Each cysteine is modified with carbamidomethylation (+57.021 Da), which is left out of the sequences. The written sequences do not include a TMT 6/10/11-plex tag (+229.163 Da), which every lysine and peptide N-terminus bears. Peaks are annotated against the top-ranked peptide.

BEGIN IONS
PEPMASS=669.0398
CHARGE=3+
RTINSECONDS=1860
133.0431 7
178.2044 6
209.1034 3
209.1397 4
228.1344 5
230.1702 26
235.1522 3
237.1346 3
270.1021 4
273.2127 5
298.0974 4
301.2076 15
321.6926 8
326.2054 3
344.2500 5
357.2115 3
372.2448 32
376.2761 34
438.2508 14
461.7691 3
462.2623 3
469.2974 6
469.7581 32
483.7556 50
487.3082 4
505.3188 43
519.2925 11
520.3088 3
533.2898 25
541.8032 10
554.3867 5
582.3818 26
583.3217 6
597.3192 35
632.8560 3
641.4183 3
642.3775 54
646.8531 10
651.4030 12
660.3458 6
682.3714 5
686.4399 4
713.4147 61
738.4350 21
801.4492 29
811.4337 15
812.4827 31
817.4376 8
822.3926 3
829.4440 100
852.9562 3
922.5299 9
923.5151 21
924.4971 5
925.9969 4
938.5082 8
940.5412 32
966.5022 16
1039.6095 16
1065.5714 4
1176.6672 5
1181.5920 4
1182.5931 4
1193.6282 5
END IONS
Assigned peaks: 133.04 = Imm-C(cam), 209.10 = internal-AH, 209.14 = internal-HV-CO, 228.13 = internal-VQ, 230.17 = whole tag, 237.13 = internal-HV, 270.10 = internal-CH-CO, 273.21 = a1+, 298.10 = internal-CH, 301.21 = b1+, 321.69 = y3++, 344.25 = a2+, 357.21 = y4++, 372.24 = b2+, 376.28 = y1+, 461.77 = y6-H2O++, 462.26 = y6-NH3++, 469.30 = b3+, 483.76 = b7++, 487.31 = y2-H2O+, 505.32 = y2+, 520.31 = y7++, 533.29 = b8++, 554.39 = a4+, 582.38 = b4+, 597.32 = b9++, 642.38 = y3+, 646.85 = b10++, 651.40 = b5-H2O+, 660.35 = y9-NH3++, 682.37 = b11++, 713.41 = y4+, 801.45 = a6+, 811.43 = b6-H2O+, 812.48 = y5+, 817.44 = y12++, 829.44 = b6+, 852.96 = y13++, 922.53 = y6-H2O+, 923.52 = y6-NH3+, 938.51 = a7+, 940.54 = y6+, 966.50 = b7+, 1039.61 = y7+, 1065.57 = b8+, 1176.67 = y8+, 1193.63 = b9+
Hits: {"AAPISCHVQVAHEK": "99%"}
Mods: only the fixed ones
Calculated monoisotopic mass: 2004.0981 Da
Precursor mass error: -0.2 ppm
Share of listed intensity explained: 86%
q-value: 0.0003
Source protein: Glucokinase regulatory protein (Gckr, Q91X44)
Organism: Mus musculus
Order taken from the database: S5-C6

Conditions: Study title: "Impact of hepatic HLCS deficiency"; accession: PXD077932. The sample analysed here came from Mus musculus. The protease used was trypsin. Run on Orbitrap Fusion Lumos, fragmented with HCD.